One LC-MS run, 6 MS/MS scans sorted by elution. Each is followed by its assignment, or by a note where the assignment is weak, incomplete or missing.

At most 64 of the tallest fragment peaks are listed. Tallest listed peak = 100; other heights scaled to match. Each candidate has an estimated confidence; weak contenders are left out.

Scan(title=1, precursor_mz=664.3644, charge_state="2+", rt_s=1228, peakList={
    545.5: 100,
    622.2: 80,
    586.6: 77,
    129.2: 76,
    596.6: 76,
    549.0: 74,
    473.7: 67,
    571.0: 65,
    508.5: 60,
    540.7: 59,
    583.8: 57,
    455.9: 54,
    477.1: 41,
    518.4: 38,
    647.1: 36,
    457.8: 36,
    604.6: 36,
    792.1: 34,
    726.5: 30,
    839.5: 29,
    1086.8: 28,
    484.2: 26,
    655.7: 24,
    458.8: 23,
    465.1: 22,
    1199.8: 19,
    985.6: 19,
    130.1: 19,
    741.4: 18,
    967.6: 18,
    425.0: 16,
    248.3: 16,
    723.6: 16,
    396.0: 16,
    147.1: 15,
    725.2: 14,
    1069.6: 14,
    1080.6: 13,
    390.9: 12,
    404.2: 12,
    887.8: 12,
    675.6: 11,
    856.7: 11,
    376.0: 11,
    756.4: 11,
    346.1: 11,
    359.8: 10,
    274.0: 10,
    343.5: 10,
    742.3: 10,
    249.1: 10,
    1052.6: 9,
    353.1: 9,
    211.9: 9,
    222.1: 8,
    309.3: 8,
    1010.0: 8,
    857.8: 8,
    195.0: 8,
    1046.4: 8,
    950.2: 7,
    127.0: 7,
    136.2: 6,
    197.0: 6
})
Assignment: KLTEDHTAALTK
Certainty: 0.99
Other contenders: n/a
Modifications: none; Observed mass: 1326.714 Da
Assignments:
147.1	y(1)
248.3	y(2)
604.6	y(6)
741.4	y(7)
985.6	y(9)
1199.8	y(11)
1080.6	b(10)
129.2	y(1)-H2O
1069.6	y(10)-NH3
950.2	b(9)-NH3
1052.6	a(10)
655.7	prec-H2O^2+
742.3	y(7) iso1

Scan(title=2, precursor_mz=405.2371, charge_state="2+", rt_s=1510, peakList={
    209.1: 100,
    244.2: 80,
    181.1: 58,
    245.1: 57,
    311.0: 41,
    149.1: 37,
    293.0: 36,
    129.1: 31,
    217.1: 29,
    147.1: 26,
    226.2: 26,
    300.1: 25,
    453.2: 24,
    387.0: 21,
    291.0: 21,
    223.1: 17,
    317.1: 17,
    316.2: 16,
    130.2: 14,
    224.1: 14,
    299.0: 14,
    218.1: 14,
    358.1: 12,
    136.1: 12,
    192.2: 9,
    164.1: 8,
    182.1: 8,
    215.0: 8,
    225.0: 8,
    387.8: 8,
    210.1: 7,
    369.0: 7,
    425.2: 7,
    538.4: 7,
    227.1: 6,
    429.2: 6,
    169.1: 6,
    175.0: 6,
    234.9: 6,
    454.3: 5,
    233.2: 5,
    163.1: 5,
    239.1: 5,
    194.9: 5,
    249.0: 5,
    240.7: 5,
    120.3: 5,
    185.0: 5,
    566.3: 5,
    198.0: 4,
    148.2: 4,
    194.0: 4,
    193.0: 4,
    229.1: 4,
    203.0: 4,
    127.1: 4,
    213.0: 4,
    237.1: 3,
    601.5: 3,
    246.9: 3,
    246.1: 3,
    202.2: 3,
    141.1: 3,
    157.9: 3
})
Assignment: unknown
Observed mass: 808.460 Da

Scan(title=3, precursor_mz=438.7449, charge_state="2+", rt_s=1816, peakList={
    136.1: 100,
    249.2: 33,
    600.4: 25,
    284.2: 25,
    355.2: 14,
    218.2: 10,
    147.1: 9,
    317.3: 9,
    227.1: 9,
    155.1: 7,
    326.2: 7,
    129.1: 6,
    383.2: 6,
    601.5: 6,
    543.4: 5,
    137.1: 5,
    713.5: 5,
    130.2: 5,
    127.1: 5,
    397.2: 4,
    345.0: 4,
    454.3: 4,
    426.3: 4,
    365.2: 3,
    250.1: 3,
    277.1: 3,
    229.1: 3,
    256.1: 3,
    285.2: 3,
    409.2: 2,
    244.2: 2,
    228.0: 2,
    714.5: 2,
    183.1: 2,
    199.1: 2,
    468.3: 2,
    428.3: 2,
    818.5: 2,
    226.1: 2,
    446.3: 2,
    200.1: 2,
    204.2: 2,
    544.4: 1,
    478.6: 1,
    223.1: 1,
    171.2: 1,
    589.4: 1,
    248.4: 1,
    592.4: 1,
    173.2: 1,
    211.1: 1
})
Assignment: YLGPEVAK
Certainty: 0.99
Other contenders: n/a
Modifications: none; Observed mass: 875.475 Da
Assignments:
147.1	y(1)
218.2	y(2)
317.3	y(3)
543.4	y(5)
600.4	y(6)
713.5	y(7)
277.1	b(2)
129.1	y(1)-H2O
249.2	a(2)
544.4	y(5) iso1
601.5	y(6) iso1
714.5	y(7) iso1

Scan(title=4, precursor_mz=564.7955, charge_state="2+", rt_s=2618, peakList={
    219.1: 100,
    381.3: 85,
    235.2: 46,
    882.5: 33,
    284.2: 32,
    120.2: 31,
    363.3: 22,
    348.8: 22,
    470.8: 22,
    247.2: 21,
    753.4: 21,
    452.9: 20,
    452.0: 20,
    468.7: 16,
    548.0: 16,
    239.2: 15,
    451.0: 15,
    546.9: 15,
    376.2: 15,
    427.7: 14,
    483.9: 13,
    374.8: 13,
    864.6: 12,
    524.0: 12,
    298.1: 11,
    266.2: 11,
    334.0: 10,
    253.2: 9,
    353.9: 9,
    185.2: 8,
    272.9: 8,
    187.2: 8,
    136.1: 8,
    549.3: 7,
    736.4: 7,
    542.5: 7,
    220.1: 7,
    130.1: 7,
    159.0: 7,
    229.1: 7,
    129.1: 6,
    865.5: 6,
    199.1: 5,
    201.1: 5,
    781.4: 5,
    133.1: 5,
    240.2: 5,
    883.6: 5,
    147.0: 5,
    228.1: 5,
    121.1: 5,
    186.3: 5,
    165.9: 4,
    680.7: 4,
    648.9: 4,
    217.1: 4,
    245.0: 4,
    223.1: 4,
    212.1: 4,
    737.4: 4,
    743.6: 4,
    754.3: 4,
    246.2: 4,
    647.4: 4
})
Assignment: FVESVWPHK
Certainty: 0.95
Other contenders: n/a
Modifications: none; Observed mass: 1127.576 Da
Assignments:
147.0	y(1)
284.2	y(2)
381.3	y(3)
334.0	y(5)^2+
753.4	y(6)
882.5	y(7)
247.2	b(2)
376.2	b(3)
129.1	y(1)-H2O
130.1	y(1)-NH3
266.2	y(2)-H2O
363.3	y(3)-H2O
549.3	y(4)-H2O
736.4	y(6)-NH3
229.1	b(2)-H2O
219.1	a(2)
159.0	immonium W
737.4	y(6)-NH3 iso1
754.3	y(6) iso1
883.6	y(7) iso1

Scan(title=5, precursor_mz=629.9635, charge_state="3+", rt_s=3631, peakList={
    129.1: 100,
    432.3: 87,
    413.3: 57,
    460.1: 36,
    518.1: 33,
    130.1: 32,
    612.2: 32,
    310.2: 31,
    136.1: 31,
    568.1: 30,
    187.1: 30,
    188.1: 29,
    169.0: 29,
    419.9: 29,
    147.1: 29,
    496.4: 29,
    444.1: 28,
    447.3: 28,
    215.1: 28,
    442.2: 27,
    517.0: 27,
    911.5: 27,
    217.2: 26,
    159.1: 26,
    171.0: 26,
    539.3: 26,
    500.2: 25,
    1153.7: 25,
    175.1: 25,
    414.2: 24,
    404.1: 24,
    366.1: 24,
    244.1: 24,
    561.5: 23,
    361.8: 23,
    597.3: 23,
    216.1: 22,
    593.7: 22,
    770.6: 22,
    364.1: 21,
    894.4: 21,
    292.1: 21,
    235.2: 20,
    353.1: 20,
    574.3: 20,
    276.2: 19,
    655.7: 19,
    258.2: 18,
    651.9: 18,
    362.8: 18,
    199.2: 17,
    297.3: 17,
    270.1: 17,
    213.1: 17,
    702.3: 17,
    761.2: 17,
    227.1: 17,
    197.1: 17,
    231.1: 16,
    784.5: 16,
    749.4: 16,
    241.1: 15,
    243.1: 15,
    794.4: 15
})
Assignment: NTDEFKIEGQETWYK
Certainty: 0.99
Other contenders: n/a
Modifications: none; Observed mass: 1886.869 Da
Assignments:
147.1	y(1)
310.2	y(2)
597.3	y(4)
911.5	y(7)
1153.7	y(9)
460.1	b(4)
518.1	b(9)^2+
129.1	y(1)-H2O
292.1	y(2)-H2O
442.2	b(4)-H2O
136.1	immonium Y
159.1	immonium W

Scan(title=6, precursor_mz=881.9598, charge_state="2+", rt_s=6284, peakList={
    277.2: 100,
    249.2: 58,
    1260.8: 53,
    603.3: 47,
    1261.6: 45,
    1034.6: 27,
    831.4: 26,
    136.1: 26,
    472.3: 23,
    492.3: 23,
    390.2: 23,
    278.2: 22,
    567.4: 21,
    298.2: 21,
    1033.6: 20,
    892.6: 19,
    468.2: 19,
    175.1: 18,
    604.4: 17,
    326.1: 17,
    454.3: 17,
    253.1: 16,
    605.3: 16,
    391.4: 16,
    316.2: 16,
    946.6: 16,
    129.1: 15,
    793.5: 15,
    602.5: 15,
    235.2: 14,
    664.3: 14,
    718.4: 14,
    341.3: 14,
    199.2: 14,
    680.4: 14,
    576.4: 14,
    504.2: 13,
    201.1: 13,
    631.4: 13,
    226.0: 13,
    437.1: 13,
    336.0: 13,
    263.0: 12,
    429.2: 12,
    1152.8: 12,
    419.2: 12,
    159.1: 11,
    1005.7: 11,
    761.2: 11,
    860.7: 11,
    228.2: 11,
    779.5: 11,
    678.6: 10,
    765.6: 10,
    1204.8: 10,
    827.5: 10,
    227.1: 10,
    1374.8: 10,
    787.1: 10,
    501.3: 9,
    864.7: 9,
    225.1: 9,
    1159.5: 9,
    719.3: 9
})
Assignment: IYLLGGLSDIDNGAWR
Certainty: 0.99
Other contenders: n/a
Modifications: none; Observed mass: 1761.905 Da
Assignments:
175.1	y(1)
603.3	y(5)
718.4	y(6)
831.4	y(7)
946.6	y(8)
1033.6	y(9)
602.5	y(11)^2+
1260.8	y(12)
277.2	b(2)
390.2	b(3)
472.3	y(4)-NH3
249.2	a(2)
136.1	immonium Y
159.1	immonium W
604.4	y(5) iso1
719.3	y(6) iso1
1261.6	y(12) iso1

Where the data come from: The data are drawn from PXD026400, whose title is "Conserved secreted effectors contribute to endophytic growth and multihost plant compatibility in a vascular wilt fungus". Organism: Fusarium oxysporum f. sp. lycopersici 4287. The study looks for fungal effectors (Early Root Compatibility effectors) that Fusarium oxysporum secretes during early growth on host and non-host plant roots. Secreted proteins were profiled by LC-MS/MS from apoplastic fluid of infected tomato roots or from fungal culture filtrate. Only one run, likely a culture filtrate sample, is included here. Conditions of this sample: strain: 4287; extract: secreted proteins, 3 kDa cutoff concentrate, in-gel trypsin digest. The protein sample was treated with trypsin for digestion. The measurements were made on LTQ Orbitrap Elite. Fragment tolerance: 0.5 m/z.